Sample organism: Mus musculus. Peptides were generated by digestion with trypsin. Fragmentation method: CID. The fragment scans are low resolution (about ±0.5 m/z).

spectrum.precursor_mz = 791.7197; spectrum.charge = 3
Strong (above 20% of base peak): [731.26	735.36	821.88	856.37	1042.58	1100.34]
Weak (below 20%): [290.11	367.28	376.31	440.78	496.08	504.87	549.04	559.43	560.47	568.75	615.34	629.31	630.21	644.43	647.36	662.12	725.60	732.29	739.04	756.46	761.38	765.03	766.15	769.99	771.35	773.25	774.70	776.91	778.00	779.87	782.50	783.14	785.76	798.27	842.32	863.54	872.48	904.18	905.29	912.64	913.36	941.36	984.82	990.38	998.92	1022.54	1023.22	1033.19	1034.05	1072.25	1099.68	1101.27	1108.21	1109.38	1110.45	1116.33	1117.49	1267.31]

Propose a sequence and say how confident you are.
[+229.1629]-VGWSRPGC[+57.0215]QPDLELGSDDR, near certain, 99%

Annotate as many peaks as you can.
1042.58 b17^2+
735.36 b11^2+
1100.34 b18^2+
731.26 y13^2+
856.37 b13^2+
904.18 y8 or b14-18^2+
290.11 y2
785.76 prec-18^3+
779.87 y14^2+
1023.22 y18^2+
662.12 y6
629.31 b9^2+
1116.33 y10
773.25 y7-18
1117.49 y10 iso1
549.04 y5

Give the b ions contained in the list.
b9, b11, b13, b17 and b18.

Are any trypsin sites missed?
The peptide contains none.

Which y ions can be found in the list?
y2, y5, y6, y10, y13, y14 and y18.

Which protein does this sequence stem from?
Ryanodine receptor 2 (Ryr2, E9Q401), residues 1115 to 1133.